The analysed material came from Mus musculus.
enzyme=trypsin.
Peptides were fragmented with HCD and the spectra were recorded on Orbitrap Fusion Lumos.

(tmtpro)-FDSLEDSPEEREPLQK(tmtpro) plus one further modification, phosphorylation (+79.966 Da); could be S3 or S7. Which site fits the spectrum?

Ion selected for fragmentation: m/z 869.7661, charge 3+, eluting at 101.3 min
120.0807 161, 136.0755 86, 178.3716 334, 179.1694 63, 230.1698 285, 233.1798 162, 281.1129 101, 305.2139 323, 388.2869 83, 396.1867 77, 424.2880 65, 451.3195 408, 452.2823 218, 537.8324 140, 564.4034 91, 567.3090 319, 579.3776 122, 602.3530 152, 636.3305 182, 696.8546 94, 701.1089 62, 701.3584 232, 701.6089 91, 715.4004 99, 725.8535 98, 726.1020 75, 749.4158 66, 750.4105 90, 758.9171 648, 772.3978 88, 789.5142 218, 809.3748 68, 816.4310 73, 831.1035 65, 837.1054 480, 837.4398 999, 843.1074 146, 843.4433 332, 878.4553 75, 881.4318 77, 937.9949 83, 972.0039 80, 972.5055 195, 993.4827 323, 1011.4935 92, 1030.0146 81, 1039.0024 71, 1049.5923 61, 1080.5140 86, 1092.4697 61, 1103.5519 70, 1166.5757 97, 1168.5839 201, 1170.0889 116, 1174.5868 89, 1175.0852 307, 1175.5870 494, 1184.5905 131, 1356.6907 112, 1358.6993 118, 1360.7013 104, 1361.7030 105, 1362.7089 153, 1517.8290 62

The site turns out to be S3: (tmtpro)-FDS(ph)LEDSPEEREPLQK(tmtpro). Compatible with y10(2+) at 758.9171 and y11(2+) at 816.4310: S3. Not compatible: S7.

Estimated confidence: 99%
Ion assignments: 120.0807: Imm-F; 305.2139: whole tag; 424.2880: a1; 451.3195: y1; 452.2823: b1; 537.8324: y6(2+); 567.3090: b2; 579.3776: y2; 602.3530: y7(2+); 636.3305: b3-H3PO4; 715.4004: y9(2+); 749.4158: b4-H3PO4; 750.4105: y10-NH3(2+); 758.9171: y10(2+); 789.5142: y4; 816.4310: y11(2+); 837.1054: precursor-H3PO4(3+); 837.4398: precursor-H3PO4(3+) isotope; 878.4553: b5-H3PO4; 972.0039: y14-H3PO4(2+); 993.4827: b6-H3PO4; 1080.5140: b7-H3PO4